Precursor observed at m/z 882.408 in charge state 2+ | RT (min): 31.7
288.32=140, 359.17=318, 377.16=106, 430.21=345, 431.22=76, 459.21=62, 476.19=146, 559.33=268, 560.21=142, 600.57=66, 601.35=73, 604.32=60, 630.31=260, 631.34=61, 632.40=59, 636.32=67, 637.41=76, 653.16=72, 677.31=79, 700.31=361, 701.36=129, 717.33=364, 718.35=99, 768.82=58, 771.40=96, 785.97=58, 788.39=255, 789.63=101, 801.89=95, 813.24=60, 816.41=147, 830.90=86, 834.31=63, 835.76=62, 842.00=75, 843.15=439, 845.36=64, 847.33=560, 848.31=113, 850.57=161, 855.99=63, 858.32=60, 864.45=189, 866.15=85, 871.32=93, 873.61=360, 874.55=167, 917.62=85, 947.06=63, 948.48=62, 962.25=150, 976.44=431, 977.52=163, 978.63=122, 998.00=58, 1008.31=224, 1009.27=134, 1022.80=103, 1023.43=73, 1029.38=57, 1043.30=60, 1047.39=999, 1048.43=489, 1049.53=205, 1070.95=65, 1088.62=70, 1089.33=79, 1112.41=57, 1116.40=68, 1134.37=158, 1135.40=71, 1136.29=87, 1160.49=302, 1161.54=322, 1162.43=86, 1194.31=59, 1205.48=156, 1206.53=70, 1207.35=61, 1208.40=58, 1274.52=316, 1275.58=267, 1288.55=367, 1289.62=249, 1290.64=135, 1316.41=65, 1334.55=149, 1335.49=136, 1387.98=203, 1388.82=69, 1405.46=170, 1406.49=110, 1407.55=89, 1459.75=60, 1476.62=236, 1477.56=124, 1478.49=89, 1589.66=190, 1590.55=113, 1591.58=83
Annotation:
m/z 359.17: y3
m/z 377.16: b3
m/z 430.21: y4
m/z 431.22: y4 13C
m/z 459.21: b4-NH3
m/z 476.19: b4
m/z 559.33: y5
m/z 604.32: b5
m/z 630.31: y6
m/z 631.34: y6 13C
m/z 700.31: b6-NH3
m/z 701.36: y7
m/z 717.33: b6
m/z 718.35: b6 13C
m/z 771.40: b7-NH3
m/z 788.39: b7
m/z 816.41: y8
m/z 873.61: prec-H2O++
m/z 948.48: b8
m/z 976.44: y9
m/z 977.52: y9 13C
m/z 1029.38: y10-H2O
m/z 1047.39: y10
m/z 1048.43: y10 13C
m/z 1116.40: b10-H2O
m/z 1134.37: b10
m/z 1135.40: b10 13C
m/z 1160.49: y11
m/z 1205.48: b11
m/z 1206.53: b11 13C
m/z 1288.55: y12
m/z 1289.62: y12 13C
m/z 1316.41: b12-H2O
m/z 1334.55: b12
m/z 1335.49: b12 13C
m/z 1405.46: b13
m/z 1406.49: b13 13C
m/z 1476.62: b14
m/z 1477.56: b14 13C
m/z 1589.66: b15
m/z 1590.55: b15 13C
Shortlist:
#1 DNM(ox)VQIAC(cam)DAAEAAIR [0.99]
Mods: oxidation on M3 and carbamidomethylation on C8
Theoretical neutral mass: 1762.7978 Da
Matched intensity: 55%
Protein's organism: Eubacterium limosum
Neutral mass: 1762.801 Da
Stretches of unproven order: D1-M3

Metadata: Organism of origin: Eubacterium limosum. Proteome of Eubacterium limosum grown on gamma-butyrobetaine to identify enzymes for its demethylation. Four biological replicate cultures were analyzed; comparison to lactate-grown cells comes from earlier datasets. Conditions of this sample: strain: ATCC 8486; genome: CP019962.1; material: cells; treatment: gamma-butyrobetaine as growth substrate; dose: 50 mM; medium: defined anaerobic low salt medium. Digestion enzyme: trypsin. Acquisition instrument: Orbitrap Fusion. Fragment m/z values are accurate only to about 0.5.